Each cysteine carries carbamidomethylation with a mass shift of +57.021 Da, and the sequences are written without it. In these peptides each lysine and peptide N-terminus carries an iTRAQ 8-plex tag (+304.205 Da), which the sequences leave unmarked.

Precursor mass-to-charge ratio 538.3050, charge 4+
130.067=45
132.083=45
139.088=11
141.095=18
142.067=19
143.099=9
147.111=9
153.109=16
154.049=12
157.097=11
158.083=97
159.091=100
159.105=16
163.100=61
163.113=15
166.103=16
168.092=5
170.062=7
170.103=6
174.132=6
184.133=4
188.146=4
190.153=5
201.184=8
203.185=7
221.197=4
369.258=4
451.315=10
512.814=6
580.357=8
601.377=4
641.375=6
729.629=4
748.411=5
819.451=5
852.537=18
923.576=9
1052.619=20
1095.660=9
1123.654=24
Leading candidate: KDAEAWFNEK
Est. probability: 99%
Close rivals: nothing close
Formula: C77[13C]21H152N23[15N]3O27
Calculated mass: 2149.1936 Da
Intensity explained: 29%
Bond coverage: 7 of 9
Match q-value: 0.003
Source protein: Keratin, type I cytoskeletal 10 (KRT10, P13645)
Position in protein: 334-343
Neutral mass: 2149.191 Da
Order not fixed by the main ion series: W6-N8
Marked peaks:
* 159.091 = immonium W
* 369.258 = b1(2+)
* 451.315 = y1
* 580.357 = y2
* 852.537 = b2
* 923.576 = b3
* 1052.619 = b4
* 1095.660 = a5
* 1123.654 = b5

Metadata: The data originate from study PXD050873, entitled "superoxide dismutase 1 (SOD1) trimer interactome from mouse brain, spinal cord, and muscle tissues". The sample derives from Mus musculus. Recorded for this sample: genotype: wild type; material: skeletal muscle; extract: bead-bound proteins from SOD1 pull-down. The protease used was trypsin. Measured on 5800 TOF/TOF.